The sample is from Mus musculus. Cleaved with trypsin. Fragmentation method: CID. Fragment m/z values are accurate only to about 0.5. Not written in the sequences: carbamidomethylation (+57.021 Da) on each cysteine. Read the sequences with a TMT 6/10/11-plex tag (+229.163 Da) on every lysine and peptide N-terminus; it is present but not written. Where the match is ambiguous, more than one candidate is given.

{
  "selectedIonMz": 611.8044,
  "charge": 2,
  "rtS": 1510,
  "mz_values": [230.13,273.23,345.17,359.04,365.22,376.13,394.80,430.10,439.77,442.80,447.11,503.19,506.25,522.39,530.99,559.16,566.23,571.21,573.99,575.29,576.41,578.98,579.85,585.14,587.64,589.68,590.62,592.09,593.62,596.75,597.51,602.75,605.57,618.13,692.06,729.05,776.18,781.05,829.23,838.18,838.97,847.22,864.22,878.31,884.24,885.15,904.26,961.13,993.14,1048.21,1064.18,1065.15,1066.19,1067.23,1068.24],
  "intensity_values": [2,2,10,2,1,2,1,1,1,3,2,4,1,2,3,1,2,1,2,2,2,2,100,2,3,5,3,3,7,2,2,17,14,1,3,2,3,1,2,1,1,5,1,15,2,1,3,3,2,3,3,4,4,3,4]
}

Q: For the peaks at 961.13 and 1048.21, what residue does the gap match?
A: The difference is 87.08, which corresponds to serine (S), residue mass 87.03.

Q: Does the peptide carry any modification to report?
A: No, there is none to report.

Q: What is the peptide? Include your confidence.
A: DWSGTAGGSR
Reliability: 99%

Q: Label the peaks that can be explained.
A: 376.13: y4; 692.06: y8; 878.31: y9; 345.17: b1; 776.18: b5; 847.22: b6; 904.26: b7; 961.13: b8; 1048.21: b9; 359.04: y4-17; 829.23: b6-18; 503.19: a2; 602.75: precursor-18^2

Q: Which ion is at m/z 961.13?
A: The ion b8 accounts for m/z 961.13: the first 8 residues (DWSGTAGG), charge 1+.